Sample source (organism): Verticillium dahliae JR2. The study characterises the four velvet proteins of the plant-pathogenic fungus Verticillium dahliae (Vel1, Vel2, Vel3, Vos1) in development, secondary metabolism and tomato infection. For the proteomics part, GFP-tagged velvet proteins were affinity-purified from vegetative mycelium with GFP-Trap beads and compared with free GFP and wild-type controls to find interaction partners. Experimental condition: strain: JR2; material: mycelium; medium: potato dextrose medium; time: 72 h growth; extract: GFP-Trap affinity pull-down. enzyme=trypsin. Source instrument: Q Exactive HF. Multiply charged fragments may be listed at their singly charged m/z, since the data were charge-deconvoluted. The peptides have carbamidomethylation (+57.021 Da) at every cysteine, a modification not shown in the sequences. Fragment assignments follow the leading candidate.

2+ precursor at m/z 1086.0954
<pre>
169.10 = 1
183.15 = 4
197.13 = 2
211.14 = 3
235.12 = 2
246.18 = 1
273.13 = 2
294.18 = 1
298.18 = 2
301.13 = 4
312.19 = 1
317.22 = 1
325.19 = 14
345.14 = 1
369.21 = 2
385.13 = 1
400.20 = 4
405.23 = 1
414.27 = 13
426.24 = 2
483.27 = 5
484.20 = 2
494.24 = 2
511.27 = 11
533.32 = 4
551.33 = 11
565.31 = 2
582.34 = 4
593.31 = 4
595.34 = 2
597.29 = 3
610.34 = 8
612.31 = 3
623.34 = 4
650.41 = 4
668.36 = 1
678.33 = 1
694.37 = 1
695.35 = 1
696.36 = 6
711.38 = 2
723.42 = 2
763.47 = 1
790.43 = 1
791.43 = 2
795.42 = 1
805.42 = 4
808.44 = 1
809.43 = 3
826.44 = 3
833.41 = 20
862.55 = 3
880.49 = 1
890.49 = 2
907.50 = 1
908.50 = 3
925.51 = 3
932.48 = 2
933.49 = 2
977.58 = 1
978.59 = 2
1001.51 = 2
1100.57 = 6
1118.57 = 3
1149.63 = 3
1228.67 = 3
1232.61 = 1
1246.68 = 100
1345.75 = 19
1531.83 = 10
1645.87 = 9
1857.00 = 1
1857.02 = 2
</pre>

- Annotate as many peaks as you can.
  y2 (246.18) | y3 (317.22) | y4 (414.27) | y5 (551.33) | y6 (650.41) | y8 (862.55) | y9 (977.58) | y11 (1149.63) | y12 (1246.68) | y13 (1345.75) | y14 (1531.83) | y15 (1645.87) | b7 (826.44) | b8 (925.51) | y12-H2O (1228.67) | b2-H2O (197.13) | b3-H2O (298.18) | b6-NH3 (623.34) | b7-H2O (808.44) | b8-H2O (907.50) | b8-NH3 (908.50) | internal PA (169.10) | internal PI-CO (183.15) | internal PI (211.14) | internal HP (235.12) | internal NW-CO (273.13) | internal TPI-H2O (294.18) | internal NW (301.13) | internal TPI (312.19) | internal PIN (325.19) | internal PGDD (385.13) | internal NWV (400.20) | internal VHPA (405.23) | internal TPIN (426.24) | internal PGDDV (484.20) | internal PINW (511.27) | internal PGDDVI (597.29) | internal PINWV (610.34)

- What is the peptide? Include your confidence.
  ITTPINWVPGDDVIVHPAVK
Match probability: 0.99
Other contenders: none found